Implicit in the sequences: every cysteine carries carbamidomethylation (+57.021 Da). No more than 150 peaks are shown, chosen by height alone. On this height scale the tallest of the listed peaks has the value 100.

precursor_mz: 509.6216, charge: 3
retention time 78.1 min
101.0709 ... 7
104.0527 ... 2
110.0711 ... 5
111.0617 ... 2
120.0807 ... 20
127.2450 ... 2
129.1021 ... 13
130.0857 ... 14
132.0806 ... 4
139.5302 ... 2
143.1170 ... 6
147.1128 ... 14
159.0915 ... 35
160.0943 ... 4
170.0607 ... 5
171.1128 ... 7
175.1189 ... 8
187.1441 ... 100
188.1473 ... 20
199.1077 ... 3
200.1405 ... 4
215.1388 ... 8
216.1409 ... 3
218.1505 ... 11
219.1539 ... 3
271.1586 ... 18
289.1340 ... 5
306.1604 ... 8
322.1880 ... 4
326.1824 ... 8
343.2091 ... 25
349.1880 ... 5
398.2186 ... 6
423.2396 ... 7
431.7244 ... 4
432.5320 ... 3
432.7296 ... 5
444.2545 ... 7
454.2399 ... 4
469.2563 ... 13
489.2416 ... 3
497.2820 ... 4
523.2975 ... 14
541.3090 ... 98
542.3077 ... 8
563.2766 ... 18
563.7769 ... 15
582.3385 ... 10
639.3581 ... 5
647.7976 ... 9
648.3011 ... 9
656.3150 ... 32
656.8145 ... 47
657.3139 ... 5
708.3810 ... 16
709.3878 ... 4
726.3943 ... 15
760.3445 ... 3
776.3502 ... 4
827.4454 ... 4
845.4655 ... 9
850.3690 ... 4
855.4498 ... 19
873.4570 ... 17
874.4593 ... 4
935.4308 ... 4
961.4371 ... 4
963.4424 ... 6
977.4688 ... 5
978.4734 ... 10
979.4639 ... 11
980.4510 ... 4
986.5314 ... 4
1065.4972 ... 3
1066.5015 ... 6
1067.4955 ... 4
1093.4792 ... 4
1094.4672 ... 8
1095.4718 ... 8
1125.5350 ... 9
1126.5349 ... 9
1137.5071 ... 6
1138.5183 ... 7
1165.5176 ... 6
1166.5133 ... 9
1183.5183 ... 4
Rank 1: FLHALGSFIPTPAR - 99%
Modifications: none
Elemental formula: C73H111N19O17
Calculated mass: 1525.8405 Da
Precursor error: +1.6 ppm
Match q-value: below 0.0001
Species: Toxoplasma gondii
Labelled peaks: y5 (541.3090) | y3 (343.2091) | immonium F (120.0807) | b8-H2O (855.4498) | y5^2 (271.1586) | b8 (873.4570) | b7-H2O (708.3810) | b7 (726.3943) | y5-H2O (523.2975) | b4 (469.2563) | b5 (582.3385) | a8 (845.4655) | y5 isotope (542.3077) | y1 (175.1189) | y3-NH3 (326.1824) | y4 (444.2545) | b3 (398.2186) | b6 (639.3581) | immonium H (110.0711) | b8 isotope (874.4593) | b7-H2O isotope (709.3878) | internal LHA (322.1880)

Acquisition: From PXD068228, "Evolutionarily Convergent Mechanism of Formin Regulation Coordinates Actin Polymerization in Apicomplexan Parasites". Biological source: Toxoplasma gondii ME49. Sample conditions: strain: ME49; extract: in-gel tryptic digest. enzyme=trypsin. Acquired on Orbitrap Eclipse.